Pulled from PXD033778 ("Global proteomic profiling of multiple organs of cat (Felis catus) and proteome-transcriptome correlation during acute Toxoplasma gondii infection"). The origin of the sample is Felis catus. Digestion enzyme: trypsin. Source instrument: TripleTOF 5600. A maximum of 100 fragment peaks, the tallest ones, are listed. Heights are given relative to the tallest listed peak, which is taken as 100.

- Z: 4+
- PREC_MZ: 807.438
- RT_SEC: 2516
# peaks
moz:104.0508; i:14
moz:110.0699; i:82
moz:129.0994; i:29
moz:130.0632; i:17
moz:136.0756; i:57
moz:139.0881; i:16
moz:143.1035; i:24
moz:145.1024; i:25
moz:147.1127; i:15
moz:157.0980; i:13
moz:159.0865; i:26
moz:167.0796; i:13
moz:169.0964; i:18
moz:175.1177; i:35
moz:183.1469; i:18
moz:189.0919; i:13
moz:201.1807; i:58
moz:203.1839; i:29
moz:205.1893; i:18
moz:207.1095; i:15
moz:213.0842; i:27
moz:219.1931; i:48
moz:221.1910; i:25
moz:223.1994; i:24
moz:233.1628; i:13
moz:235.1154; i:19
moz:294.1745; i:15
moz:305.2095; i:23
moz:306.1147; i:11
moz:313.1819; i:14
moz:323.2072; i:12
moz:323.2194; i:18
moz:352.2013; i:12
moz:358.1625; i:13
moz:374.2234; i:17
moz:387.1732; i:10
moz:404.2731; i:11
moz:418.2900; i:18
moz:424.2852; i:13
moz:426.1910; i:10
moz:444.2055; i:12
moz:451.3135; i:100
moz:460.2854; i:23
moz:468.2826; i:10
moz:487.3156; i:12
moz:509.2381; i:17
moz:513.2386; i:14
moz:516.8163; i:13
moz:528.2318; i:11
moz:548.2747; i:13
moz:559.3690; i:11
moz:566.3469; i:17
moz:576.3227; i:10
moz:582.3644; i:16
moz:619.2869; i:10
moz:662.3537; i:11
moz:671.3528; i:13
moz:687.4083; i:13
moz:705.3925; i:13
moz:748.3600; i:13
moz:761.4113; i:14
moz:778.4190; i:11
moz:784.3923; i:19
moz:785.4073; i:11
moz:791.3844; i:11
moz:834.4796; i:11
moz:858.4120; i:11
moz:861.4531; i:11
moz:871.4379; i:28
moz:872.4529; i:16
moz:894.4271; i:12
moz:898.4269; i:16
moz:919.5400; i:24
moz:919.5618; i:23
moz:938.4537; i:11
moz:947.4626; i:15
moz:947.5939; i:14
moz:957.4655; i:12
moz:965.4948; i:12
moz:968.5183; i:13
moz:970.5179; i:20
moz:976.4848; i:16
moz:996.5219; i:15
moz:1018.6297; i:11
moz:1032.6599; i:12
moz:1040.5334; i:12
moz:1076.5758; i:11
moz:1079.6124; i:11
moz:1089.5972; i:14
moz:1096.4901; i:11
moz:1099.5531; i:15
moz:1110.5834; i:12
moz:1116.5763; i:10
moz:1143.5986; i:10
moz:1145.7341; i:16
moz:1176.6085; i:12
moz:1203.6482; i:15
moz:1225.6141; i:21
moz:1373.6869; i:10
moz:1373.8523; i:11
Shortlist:
#1 [+304.2054]-RVPVYILLDEMNAQHFLDMADK[+304.2054] (confidence 0.90)
Modifications: an iTRAQ 8-plex tag on the N-terminus and an iTRAQ 8-plex tag on K22
Molecular formula: C131[13C]14H232N36[15N]2O40S2
Calculated monoisotopic mass: 3225.7140 Da
Intensity explained: 23%
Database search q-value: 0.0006
Protein: Scaffolding anchor of CK1 domain-containing protein (FAM83H, A0ABI7VWF1)
Protein's organism: Felis catus
Neutral mass: 3225.723 Da
Order not shown by the fragments: R1-Y5, L8-D9, E10-H15, L17-A20
Assigned peaks: 104.0508 is imm M; 110.0699 is imm H; 136.0756 is imm Y; 305.2095 is tag ion; 358.1625 is internal LDE; 451.3135 is y1; 460.2854 is b5^2+; 566.3469 is y2; 919.5618 is b5; 996.5219 is y6; 1032.6599 is b6; 1143.5986 is y7; 1145.7341 is b7; 1373.8523 is b9